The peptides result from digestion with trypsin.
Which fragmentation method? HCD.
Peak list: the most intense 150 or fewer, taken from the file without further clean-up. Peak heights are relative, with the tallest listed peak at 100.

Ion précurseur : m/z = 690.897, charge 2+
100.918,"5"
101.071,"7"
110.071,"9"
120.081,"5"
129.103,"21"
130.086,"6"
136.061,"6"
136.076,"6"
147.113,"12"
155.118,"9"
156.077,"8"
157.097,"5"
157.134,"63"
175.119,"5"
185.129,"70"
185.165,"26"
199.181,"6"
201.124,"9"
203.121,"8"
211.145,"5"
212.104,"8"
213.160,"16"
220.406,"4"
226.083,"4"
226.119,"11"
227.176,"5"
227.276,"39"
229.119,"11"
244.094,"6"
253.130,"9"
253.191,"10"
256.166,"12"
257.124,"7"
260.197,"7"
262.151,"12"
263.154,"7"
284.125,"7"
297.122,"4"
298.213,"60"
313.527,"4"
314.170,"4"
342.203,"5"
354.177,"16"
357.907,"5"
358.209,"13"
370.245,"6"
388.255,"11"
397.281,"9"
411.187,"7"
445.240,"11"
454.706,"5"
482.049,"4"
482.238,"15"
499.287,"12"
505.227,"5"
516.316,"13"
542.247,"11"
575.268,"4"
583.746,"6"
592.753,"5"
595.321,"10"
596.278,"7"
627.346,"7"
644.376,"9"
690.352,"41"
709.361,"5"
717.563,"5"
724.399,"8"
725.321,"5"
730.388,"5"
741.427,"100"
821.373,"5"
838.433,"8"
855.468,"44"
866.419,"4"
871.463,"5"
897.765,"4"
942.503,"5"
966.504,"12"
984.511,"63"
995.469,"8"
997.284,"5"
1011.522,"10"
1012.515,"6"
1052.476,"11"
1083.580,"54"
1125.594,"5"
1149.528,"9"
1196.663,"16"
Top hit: ALIVENPQQQLK (prob. 0.99)
Modified residues: none | Calculated monoisotopic mass: 1379.7773 Da | Explained intensity: 65% | Termini: one end was not made by the enzyme | Order not fixed by the main ion series: A1-L2
Marked peaks: y_1 147.113, y_2 260.197, y_3 388.255, y_4 516.316, y_5 644.376, y_6 741.427, y_7 855.468, y_8 984.511, y_9 1083.580, y_10 1196.663, b_2 185.129, b_3 298.213, b_4 397.281, y_1-H2O 129.103, y_1-NH3 130.086, y_3-H2O 370.245, y_4-NH3 499.287, y_5-NH3 627.346, y_6-NH3 724.399, y_8-H2O 966.504, a_2 157.134, internal-IV-CO 185.165, internal-LI-CO 199.181, internal-VE-CO 201.124, internal-NP 212.104, internal-IV 213.160, internal-EN-H2O 226.083, internal-PQ 226.119, internal-LI 227.176, internal-VE 229.119, internal-EN 244.094, internal-QQ 257.124, internal-IVE 342.203, internal-PQQ 354.177, internal-PQQQ 482.238, internal-PQQQL 595.321, immonium Q 101.071